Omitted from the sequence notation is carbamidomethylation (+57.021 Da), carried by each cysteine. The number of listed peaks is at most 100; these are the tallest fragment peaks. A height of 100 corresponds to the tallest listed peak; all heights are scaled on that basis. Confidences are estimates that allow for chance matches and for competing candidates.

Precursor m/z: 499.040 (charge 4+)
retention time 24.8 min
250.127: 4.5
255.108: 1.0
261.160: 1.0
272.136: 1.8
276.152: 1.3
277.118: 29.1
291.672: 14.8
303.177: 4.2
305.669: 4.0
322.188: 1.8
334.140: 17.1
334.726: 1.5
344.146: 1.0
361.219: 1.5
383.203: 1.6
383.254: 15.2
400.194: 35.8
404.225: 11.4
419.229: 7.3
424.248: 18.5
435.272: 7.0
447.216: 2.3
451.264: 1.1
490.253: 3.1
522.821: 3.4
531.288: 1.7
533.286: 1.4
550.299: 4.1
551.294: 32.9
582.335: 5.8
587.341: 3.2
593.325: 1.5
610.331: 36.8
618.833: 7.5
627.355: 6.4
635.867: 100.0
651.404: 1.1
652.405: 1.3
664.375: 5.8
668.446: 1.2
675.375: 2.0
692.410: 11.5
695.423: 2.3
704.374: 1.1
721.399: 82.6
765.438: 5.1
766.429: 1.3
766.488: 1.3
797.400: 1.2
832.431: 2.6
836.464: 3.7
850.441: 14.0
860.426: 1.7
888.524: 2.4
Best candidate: DRQPLIPERPIKDIFR
Confidence in the match: 99%
Modified residues: none
Chemical formula: C90H149N27O24
Monoisotopic mass: 1992.1269 Da
From protein: NADH-quinone oxidoreductase subunit C (nuoC, Q1D8S6)
Location: 133-148
Protein's organism: Myxococcus xanthus
Observed mass: 1992.131 Da
Order taken from the database: D1-R2, P4-L5, P10-K12, F15-R16
Labelled peaks: 322.188 = y2, 435.272 = y3, 550.299 = y4, 888.524 = y7, 522.821 = y8 2+, 587.341 = y9 2+, 635.867 = y10 2+, 424.248 = y10 3+, 692.410 = y11 2+, 272.136 = b2, 400.194 = b3, 610.331 = b5, 305.669 = b5 2+, 627.355 = y10-NH3 2+, 255.108 = b2-NH3, 593.325 = b10-NH3 2+, 582.335 = a5, 261.160 = internal-IF, 383.203 = internal-PER
Apparently also in the isolation window: FEGLFTGAR, 2+, precursor 499.26. Ions: 277.118 = b2, 303.177 = y3, 334.140 = b3, 404.225 = y4, 551.294 = y5, 664.375 = y6, 721.399 = y7, 850.441 = y8

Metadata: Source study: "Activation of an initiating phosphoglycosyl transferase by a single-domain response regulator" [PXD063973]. The specimen is from Myxococcus xanthus DK 1622. Conditions of this sample: strain: DK1622 background; material: cells. The peptides come from proteins digested with trypsin. The spectra come from Orbitrap Exploris 480, and fragmentation was by HCD.